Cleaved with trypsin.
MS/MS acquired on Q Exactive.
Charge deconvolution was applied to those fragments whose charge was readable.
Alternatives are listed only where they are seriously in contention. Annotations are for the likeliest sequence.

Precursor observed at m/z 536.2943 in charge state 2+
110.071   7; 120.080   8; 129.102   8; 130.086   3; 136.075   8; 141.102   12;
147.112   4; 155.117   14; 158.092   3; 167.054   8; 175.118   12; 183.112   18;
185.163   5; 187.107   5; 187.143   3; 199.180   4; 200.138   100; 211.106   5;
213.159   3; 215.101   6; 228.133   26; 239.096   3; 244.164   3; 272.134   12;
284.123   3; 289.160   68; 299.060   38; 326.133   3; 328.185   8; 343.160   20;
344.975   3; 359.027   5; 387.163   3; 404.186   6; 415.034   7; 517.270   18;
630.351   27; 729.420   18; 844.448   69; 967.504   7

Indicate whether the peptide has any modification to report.
No, none to report.

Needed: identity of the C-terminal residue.
The residue is arginine (R).

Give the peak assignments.
175.118 y1 +R, 289.160 y2 +N, 404.186 y3 +D, 517.270 y4 +I, 630.351 y5 +L, 729.420 y6 +V, 844.448 y7 +D, 228.133 b2 +NI, 343.160 b3 +D, 158.092 y1-NH3, 272.134 y2-NH3, 387.163 y3-NH3, 211.106 b2-NH3, 326.133 b3-NH3, 200.138 a2, 185.163 int. VL-CO, 187.107 int. DV-CO, 213.159 int. VL, 215.101 int. DV, 328.185 int. IDV

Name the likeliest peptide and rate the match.
NIDVLIDNR [99%]